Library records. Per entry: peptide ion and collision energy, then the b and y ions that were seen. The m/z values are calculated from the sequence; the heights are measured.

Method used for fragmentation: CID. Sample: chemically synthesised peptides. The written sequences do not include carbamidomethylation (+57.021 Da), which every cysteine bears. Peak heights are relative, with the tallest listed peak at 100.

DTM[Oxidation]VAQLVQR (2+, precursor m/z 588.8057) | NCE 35
175.119  9 "y1"; 217.082  1 "b2"; 303.178  55 "y2"; 322.198  1 "y5++"; 364.117  34 "b3"
402.246  63 "y3"; 407.251  1 "y7++"; 463.186  41 "b4"; 480.768  67 "y8++"; 515.330  54 "y4"
531.292  11 "y9++"; 534.223  51 "b5"; 643.389  68 "y5"; 662.281  21 "b6"; 714.426  100 "y6"
775.365  44 "b7"; 813.494  41 "y7"; 874.434  57 "b8"; 960.530  4 "y8"; 1002.492  20 "b9"

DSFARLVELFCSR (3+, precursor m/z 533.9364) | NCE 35
175.119  5 "y1"; 203.066  6 "b2"; 211.594  1 "y3++"; 262.151  11 "y2"; 285.129  16 "y4++"
289.140  1 "b5++"; 341.671  27 "y5++"; 345.682  5 "b6++"; 350.135  2 "b3"; 395.216  28 "b7++"
406.192  9 "y6++"; 421.172  2 "b4"; 422.182  61 "y3"; 455.726  6 "y7++"; 459.738  51 "b8++"
512.268  4 "y8++"; 516.280  68 "b9++"; 569.250  100 "y4"; 577.273  4 "b5"; 589.814  49 "b10++"
590.319  49 "y9++"; 625.837  43 "y10++"; 669.829  14 "b11++"; 682.334  33 "y5"; 690.357  16 "b6"
699.372  86 "y11++"; 713.345  3 "b12++"; 742.888  1 "y12++"; 789.425  17 "b7"; 811.377  48 "y6"
910.445  1 "y7"; 918.468  23 "b8"; 1023.529  1 "y8"; 1031.552  11 "b9"; 1178.620  1 "b10"
1179.630  1 "y9"

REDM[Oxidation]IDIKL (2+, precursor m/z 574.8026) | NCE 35
260.197  17 "y2"; 286.151  3 "b2"; 301.200  1 "y5++"; 331.152  1 "b5++"; 373.281  48 "y3"
388.666  3 "b6++"; 401.178  9 "b3"; 432.231  1 "y7++"; 445.208  3 "b7++"; 488.308  4 "y4"
496.752  2 "y8++"; 509.255  21 "b8++"; 548.213  9 "b4"; 601.392  1 "y5"; 661.297  7 "b5"
748.427  5 "y6"; 776.324  100 "b6"; 863.454  1 "y7"; 889.408  71 "b7"; 992.497  1 "y8"
1017.503  4 "b8"

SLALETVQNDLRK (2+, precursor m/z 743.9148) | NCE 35
272.160  33 "b3"; 303.214  12 "y2"; 385.245  9 "b4"; 387.217  2 "y6++"; 416.298  40 "y3"
436.751  2 "y7++"; 487.275  9 "y8++"; 514.287  12 "b5"; 531.325  19 "y4"; 551.796  10 "y9++"
608.338  53 "y10++"; 615.335  13 "b6"; 643.857  100 "y11++"; 645.368  67 "y5"; 670.862  10 "b12++"
700.399  30 "y12++"; 714.403  21 "b7"; 773.426  77 "y6"; 842.462  5 "b8"; 872.495  50 "y7"
956.505  25 "b9"; 973.543  98 "y8"; 1071.532  13 "b10"; 1102.585  65 "y9"; 1184.616  4 "b11"
1215.669  10 "y10"; 1286.706  12 "y11"; 1340.717  13 "b12"

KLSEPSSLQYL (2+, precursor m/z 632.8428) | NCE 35
242.186  2 "b2"; 278.160  1 "b5++"; 295.165  33 "y2"; 329.218  3 "b3"; 365.193  1 "b7++"
421.735  1 "b8++"; 423.224  7 "y3"; 458.261  47 "b4"; 485.764  6 "b9++"; 536.308  3 "y4"
555.314  1 "b5"; 567.295  100 "b10++"; 642.346  3 "b6"; 710.372  1 "y6"; 729.378  6 "b7"
807.425  37 "y7"; 842.462  21 "b8"; 936.467  3 "y8"; 970.520  61 "b9"; 1023.499  2 "y9"
1133.584  5 "b10"; 1136.583  1 "y10"

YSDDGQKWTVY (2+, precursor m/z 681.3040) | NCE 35
251.103  5 "b2"; 281.150  23 "y2"; 348.689  1 "y5++"; 366.130  4 "b3"; 382.197  4 "y3"
481.157  16 "b4"; 490.709  3 "b8++"; 538.178  4 "b5"; 541.233  21 "b9++"; 556.256  1 "y9++"
568.277  43 "y4"; 590.767  100 "b10++"; 599.772  5 "y10++"; 666.237  67 "b6"; 696.372  21 "y5"
794.332  20 "b7"; 824.430  7 "y6"; 881.452  14 "y7"; 980.411  20 "b8"; 996.479  7 "y8"
1081.458  54 "b9"; 1111.505  11 "y9"; 1180.527  41 "b10"; 1198.537  3 "y10"

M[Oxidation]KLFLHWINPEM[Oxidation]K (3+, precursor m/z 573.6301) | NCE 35
195.114  4 "b3++"; 212.099  13 "y3++"; 276.138  16 "b2"; 294.148  27 "y2"; 317.647  2 "y5++"
325.191  7 "b5++"; 374.189  11 "y6++"; 389.222  14 "b3"; 393.720  52 "b6++"; 423.191  4 "y3"
467.229  16 "y7++"; 486.760  52 "b7++"; 520.244  50 "y4"; 536.290  49 "b4"; 543.302  62 "b8++"
592.300  12 "y9++"; 600.323  37 "b9++"; 634.286  75 "y5"; 648.850  8 "b10++"; 649.374  30 "b5"
665.834  37 "y10++"; 713.371  71 "b11++"; 722.376  100 "y11++"; 747.371  73 "y6"; 786.424  72 "y12++"
786.433  72 "b6"; 786.889  72 "b12++"; 933.450  50 "y7"; 972.512  4 "b7"; 1070.509  2 "y8"
1085.596  4 "b8"; 1183.593  1 "y9"; 1199.639  4 "b9"; 1330.661  1 "y10"; 1425.735  1 "b11"

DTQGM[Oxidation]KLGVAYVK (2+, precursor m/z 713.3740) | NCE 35
217.082  1 "b2"; 246.181  7 "y2"; 318.689  1 "y6++"; 339.150  2 "b6++"; 345.140  3 "b3"
375.231  1 "y7++"; 402.162  6 "b4"; 409.245  12 "y3"; 424.203  2 "b8++"; 439.279  1 "y8++"
473.737  3 "b9++"; 480.282  22 "y4"; 509.255  7 "b10++"; 512.797  1 "y9++"; 541.307  13 "y10++"
549.197  11 "b5"; 579.350  6 "y5"; 590.787  12 "b11++"; 605.337  15 "y11++"; 636.372  33 "y6"
640.321  17 "b12++"; 655.860  100 "y12++"; 677.292  4 "b6"; 749.456  24 "y7"; 790.376  17 "b7"
847.398  3 "b8"; 877.551  15 "y8"; 946.466  10 "b9"; 1017.503  24 "b10"; 1024.586  5 "y9"
1081.607  20 "y10"; 1180.567  12 "b11"; 1209.666  1 "y11"; 1279.635  23 "b12"; 1310.714  1 "y12"

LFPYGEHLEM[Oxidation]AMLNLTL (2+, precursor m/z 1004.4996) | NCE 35
346.234  5 "y3"; 358.213  2 "b3"; 460.277  13 "y4"; 479.245  1 "b8++"; 521.276  3 "b4"
543.766  4 "b9++"; 573.361  20 "y5"; 578.297  4 "b5"; 617.284  6 "b10++"; 651.333  1 "y11++"
652.803  27 "b11++"; 704.401  14 "y6"; 707.340  4 "b6"; 715.855  5 "y12++"; 718.323  48 "b12++"
744.365  10 "y13++"; 774.865  83 "b13++"; 775.438  83 "y7"; 831.886  100 "b14++"; 844.399  12 "b7"
922.474  23 "y8"; 957.483  12 "b8"; 1051.516  4 "y9"; 1086.526  19 "b9"; 1164.600  1 "y10"
1233.561  25 "b10"; 1301.659  6 "y11"; 1304.598  38 "b11"; 1430.702  1 "y12"; 1435.638  83 "b12"
1487.723  6 "y13"; 1548.723  81 "b13"; 1650.787  2 "y14"; 1662.766  14 "b14"; 1747.839  3 "y15"
1775.849  4 "b15"